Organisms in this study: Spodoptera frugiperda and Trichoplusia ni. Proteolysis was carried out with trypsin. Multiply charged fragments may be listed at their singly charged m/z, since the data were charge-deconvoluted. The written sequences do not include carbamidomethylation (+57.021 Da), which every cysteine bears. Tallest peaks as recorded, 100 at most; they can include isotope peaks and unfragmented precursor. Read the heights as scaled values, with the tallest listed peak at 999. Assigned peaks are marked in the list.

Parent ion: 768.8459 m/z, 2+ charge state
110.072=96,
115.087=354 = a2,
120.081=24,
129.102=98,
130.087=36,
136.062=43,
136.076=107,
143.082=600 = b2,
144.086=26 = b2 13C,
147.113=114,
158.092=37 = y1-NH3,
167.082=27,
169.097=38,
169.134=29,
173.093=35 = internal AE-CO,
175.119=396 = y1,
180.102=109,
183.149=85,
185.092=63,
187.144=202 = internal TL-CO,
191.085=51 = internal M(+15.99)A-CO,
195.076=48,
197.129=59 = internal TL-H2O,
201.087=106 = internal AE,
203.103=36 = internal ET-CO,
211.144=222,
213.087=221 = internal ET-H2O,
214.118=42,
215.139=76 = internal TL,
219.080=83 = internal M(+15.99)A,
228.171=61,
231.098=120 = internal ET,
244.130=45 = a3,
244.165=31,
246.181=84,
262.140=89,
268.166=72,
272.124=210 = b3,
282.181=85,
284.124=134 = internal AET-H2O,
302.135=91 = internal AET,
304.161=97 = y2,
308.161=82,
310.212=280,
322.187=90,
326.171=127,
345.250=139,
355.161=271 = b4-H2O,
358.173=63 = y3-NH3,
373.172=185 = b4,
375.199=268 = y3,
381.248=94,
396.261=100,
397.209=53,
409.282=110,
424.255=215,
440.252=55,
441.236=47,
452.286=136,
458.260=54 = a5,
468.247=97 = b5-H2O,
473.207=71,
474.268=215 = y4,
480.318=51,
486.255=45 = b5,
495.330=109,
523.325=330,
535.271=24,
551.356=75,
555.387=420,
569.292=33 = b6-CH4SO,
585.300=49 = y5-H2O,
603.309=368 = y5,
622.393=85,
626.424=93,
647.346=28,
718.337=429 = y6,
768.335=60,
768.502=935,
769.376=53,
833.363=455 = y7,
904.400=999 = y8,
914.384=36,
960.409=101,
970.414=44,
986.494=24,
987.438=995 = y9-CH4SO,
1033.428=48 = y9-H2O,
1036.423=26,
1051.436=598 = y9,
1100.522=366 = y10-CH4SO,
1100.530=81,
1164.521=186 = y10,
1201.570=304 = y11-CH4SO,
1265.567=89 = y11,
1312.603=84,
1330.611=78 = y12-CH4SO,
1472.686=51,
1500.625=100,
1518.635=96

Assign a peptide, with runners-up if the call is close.
AAETLM(+15.99)ADDEVAER [confident, 99%]

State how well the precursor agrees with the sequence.
Using the theoretical m/z of 768.8460, one obtains an error of -0.1 ppm.

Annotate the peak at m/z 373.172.
That peak, m/z 373.172, is b4: the first 4 residues (AAET), charge 1+.